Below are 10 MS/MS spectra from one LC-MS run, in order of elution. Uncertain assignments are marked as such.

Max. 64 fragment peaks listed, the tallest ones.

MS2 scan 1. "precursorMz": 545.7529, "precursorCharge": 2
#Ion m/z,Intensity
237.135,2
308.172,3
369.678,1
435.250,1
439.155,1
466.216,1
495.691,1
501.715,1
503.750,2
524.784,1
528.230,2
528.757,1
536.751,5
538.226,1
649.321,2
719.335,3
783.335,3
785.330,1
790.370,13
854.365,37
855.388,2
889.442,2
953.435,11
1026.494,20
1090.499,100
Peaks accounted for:
  538.226 y4
  783.335 y7 +GST
  854.365 y8 +A
  953.435 y9 +V
  237.135 b2 +HV
  308.172 b3 +A
  719.335 y7-CH4SO
  790.370 y8-CH4SO
  889.442 y9-CH4SO
  536.751 precursor-H2O++
  1090.499 precursor
Top hit: HVAGSTTM(+15.99)DR
Certainty: 0.90
Other contenders: none
Molecular formula: C42H71N15O17S | Explained intensity: 82% | Bonds covered: 4 of 9

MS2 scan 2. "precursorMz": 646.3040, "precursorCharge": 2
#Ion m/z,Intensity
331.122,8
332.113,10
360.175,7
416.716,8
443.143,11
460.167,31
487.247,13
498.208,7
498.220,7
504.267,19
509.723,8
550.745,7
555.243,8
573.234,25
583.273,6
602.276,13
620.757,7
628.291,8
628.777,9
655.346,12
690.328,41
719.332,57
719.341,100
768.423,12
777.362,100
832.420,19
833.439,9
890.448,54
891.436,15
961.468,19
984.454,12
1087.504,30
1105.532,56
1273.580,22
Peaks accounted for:
  504.267 y4
  690.328 y6 +GE
  777.362 y7 +S
  890.448 y8 +L
  1105.532 y10 +SQ
  602.276 b6
  498.220 b5-NH3
Top hit: GESQLSGEELDK
Certainty: 0.90
Other contenders: none
Molecular formula: C52H86N14O24 | Explained intensity: 38% | Bonds covered: 5 of 11

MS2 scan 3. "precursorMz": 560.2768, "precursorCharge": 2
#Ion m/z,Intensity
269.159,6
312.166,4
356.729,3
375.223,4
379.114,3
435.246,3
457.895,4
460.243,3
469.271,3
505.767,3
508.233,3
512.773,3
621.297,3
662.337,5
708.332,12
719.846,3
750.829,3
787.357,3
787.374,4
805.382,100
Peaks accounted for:
  621.297 y5
  708.332 y6 +S
  805.382 y7 +P
  312.166 y3-NH3
  787.374 y7-H2O
Top hit: GGSLPSYEPGR
Certainty: 0.45
Other contenders: GGSIPSYEPGR, probability 0.45

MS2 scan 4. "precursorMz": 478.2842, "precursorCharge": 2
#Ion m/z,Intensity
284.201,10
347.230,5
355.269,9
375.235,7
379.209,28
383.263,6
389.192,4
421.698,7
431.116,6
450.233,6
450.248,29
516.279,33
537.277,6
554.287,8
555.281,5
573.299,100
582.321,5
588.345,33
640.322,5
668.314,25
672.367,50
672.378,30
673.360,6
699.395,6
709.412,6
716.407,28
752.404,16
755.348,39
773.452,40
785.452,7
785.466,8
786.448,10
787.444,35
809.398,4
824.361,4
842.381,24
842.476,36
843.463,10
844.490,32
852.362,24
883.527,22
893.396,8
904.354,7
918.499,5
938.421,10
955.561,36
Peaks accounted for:
  516.279 y6
  573.299 y7 +G
  672.367 y8 +V
  785.452 y9 +L
  842.476 y10 +G
  284.201 b3 +IGL
  383.263 b4 +V
  555.281 y7-H2O
  355.269 a4
  955.561 precursor
Top hit: IGLVGPSGAGK
Certainty: 0.99
Other contenders: none
Molecular formula: C42H74N12O13 | Explained intensity: 35% | Bonds covered: 5 of 10
Likely interfering peptide: GLAQNVSIR (2+), giving y3 375.235, y5 588.345, y6 716.407, y7 787.444

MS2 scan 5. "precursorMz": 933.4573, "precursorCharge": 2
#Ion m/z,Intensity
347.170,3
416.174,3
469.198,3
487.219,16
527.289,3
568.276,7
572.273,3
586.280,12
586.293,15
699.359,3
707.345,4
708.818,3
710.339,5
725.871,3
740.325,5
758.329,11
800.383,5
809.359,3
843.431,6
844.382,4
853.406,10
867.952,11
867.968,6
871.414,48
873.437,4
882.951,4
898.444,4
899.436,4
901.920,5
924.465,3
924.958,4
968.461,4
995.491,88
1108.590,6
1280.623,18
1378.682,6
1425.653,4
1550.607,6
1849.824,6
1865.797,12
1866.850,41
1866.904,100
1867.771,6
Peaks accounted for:
  347.170 y3 +DRG
  898.444 y10
  995.491 y11 +P
  1108.590 y12 +I
  1280.623 y14 +GD
  725.871 y16++ +AV
  416.174 b5
  487.219 b6 +A
  586.280 b7 +V
  758.329 b9 +GD
  871.414 b10 +I
  968.461 b11 +P
  469.198 b6-H2O
  568.276 b7-H2O
  740.325 b9-H2O
  853.406 b10-H2O
  924.465 precursor-H2O++
  924.958 precursor-NH3++
Top hit: DTGAAAVGDIPPPGSAAADRG
Certainty: 0.90
Other contenders: none
Molecular formula: C77H124N24O30 | Explained intensity: 48% | Bonds covered: 7 of 20

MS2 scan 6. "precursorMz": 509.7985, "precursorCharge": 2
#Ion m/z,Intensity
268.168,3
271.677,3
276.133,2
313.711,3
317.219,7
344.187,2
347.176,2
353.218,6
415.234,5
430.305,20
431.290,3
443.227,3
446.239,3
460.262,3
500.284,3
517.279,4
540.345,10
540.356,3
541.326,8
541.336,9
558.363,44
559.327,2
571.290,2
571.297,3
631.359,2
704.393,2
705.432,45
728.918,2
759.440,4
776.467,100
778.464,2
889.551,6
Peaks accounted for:
  317.219 y3 +GLK
  430.305 y4 +L
  558.363 y5 +Q
  705.432 y6 +F
  353.218 y6++
  776.467 y7 +A
  889.551 y8 +L
  541.336 y5-NH3
  759.440 y7-NH3
  443.227 b4-H2O
  571.290 b5-H2O
  276.133 internal-FQ
  347.176 internal-AFQ
  446.239 internal-FQLG
Top hit: ELAFQLGLK
Certainty: 0.99
Other contenders: none
Molecular formula: C48H79N11O13 | Explained intensity: 81% | Bonds covered: 6 of 8

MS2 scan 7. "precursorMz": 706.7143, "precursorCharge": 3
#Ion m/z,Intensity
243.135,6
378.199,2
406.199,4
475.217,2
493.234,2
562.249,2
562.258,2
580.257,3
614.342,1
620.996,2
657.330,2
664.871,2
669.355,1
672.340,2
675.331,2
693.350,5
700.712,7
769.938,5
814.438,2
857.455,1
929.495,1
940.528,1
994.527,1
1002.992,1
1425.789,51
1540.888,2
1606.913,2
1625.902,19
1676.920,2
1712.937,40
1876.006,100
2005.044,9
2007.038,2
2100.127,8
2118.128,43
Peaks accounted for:
  378.199 y4
  664.871 y12++
  1425.789 y13 +P
  769.938 y14++ +L
  1625.902 y15 +S
  1712.937 y16 +S
  1876.006 y17 +Y
  2005.044 y18 +E
  243.135 b2 +LE
  406.199 b3 +Y
  493.234 b4 +S
  580.257 b5 +S
  693.350 b6 +L
  929.495 y17-H2O++
  475.217 b4-H2O
  562.249 b5-H2O
  675.331 b6-H2O
  700.712 precursor-H2O+++
  2118.128 precursor
Top hit: LEYSSLPWAERPVLVSSGK
Certainty: 0.90
Other contenders: none
Molecular formula: C97H152N24O29 | Explained intensity: 91% | Bonds covered: 8 of 18

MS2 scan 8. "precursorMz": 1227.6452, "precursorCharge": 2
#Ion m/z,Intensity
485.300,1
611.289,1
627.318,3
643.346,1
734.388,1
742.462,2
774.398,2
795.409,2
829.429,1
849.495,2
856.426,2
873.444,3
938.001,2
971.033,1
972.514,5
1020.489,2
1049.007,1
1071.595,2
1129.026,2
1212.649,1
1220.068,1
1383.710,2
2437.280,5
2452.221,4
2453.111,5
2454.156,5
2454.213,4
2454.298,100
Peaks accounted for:
  485.300 y5
  1212.649 y14
  1383.710 y16 +GN
  971.033 y21++
  627.318 b6
  873.444 b8 +FV
  972.514 b9 +V
  1071.595 b10 +V
  856.426 b8-NH3
  2454.298 precursor
Top hit: VEGNNLFVVVGNSPAGASVASAAPVK
Certainty: 0.90
Other contenders: none
Molecular formula: C108H176N30O35 | Explained intensity: 74% | Bonds covered: 7 of 25

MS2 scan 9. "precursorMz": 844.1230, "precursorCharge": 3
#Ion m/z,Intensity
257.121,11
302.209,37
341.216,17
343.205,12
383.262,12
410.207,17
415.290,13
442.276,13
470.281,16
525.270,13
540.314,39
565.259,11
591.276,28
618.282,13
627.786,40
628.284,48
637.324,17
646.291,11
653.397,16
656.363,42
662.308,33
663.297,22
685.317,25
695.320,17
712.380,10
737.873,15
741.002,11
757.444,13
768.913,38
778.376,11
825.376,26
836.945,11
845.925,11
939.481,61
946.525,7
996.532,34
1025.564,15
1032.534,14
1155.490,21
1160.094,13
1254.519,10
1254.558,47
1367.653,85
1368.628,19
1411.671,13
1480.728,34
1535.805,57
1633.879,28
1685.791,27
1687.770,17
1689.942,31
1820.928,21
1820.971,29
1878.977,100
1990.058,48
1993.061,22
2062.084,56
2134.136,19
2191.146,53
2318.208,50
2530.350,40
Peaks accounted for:
  343.205 y3 +PAR
  442.276 y4 +V
  1025.564 y9
  1535.805 y14
  1820.928 y17 +GEV
  939.481 y18++ +G
  2062.084 y20 +AI
  2318.208 y23 +QGA
  341.216 b3 +VIQ
  540.314 b6 +GAA
  653.397 b7 +I
  2530.350 precursor
Top hit: VIQGAAIGGEVPGAWVFVAEHVPAR
Certainty: 0.90
Other contenders: none
Molecular formula: C117H180N32O31 | Explained intensity: 24% | Bonds covered: 10 of 24

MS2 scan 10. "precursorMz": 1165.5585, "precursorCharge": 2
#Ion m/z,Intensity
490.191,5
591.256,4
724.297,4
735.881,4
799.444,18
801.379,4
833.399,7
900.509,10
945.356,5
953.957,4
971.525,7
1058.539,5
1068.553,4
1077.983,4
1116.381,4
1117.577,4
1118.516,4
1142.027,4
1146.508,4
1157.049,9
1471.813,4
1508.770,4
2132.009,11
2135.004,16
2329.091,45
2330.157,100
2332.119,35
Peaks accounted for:
  799.444 y6
  900.509 y7 +T
  971.525 y8 +A
  490.191 b4
  724.297 b6 +FS
  1157.049 precursor-NH3++
Top hit: DTWSFSVGTSYQATPEWVLR
Certainty: 0.90
Other contenders: none
Molecular formula: C107H152N26O33 | Explained intensity: 16% | Bonds covered: 5 of 19

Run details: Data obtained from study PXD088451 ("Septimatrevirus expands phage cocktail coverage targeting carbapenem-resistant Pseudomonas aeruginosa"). Septimatrevirus and Pbunavirus phages were isolated and characterized for host range against carbapenem-resistant Pseudomonas aeruginosa, cytotoxicity and cocktail stability. Proteomics was used to characterize a purified phage preparation (virion proteins); a single run is deposited. The digestion used trypsin. Recorded on timsTOF HT.